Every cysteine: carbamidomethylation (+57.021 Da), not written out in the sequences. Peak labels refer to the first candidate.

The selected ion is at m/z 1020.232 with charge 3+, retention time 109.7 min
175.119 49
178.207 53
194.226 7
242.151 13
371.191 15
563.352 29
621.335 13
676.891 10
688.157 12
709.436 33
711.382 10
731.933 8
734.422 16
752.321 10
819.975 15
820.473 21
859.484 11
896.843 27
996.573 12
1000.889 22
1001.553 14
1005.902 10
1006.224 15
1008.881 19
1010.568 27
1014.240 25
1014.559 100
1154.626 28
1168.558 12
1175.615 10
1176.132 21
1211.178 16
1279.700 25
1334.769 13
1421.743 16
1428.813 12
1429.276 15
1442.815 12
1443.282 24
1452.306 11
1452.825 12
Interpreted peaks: 175.119 (y1 +R) | 709.436 (y6) | 563.352 (y9^2 +FLR) | 819.975 (y14^2) | 896.843 (y23^3) | 242.151 (b2 +LQ) | 371.191 (b3 +E) | 621.335 (b5 +LH) | 734.422 (b6 +L) | 1175.615 (b20^2) | 1442.815 (b25^2) | 1334.769 (y11-17) | 1010.568 (y17-17^2) | 1154.626 (y20-17^2) | 1211.178 (y21-17^2) | 1279.700 (y22-17^2) | 1014.240 (p-18^3) | 1014.559 (p-17^3) | 820.473 (y14^2 isotope)
Top candidate: LQELHLSSNRLESLSPEFLRPVPQLR - strong, 90%
Modifications: none; Formula: C136H224N40O40; Monoisotopic mass: 3057.6724 Da; Cleavages seen: 8 of 25; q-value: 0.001; Neutral mass: 3057.674 Da; Stretches of unproven order: L1-Q2, L4-H5, S7-E12, S13-E17, F18-R20, P21-L25

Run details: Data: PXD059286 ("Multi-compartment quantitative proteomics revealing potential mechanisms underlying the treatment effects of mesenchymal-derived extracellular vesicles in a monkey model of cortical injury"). Species: Macaca mulatta. Sample details: material: depleted plasma; health: cortical injury of primary motor cortex; time: 14 days after injury (before second infusion). Proteins were digested with trypsin. Instrument: Orbitrap Fusion Lumos; fragmentation: HCD.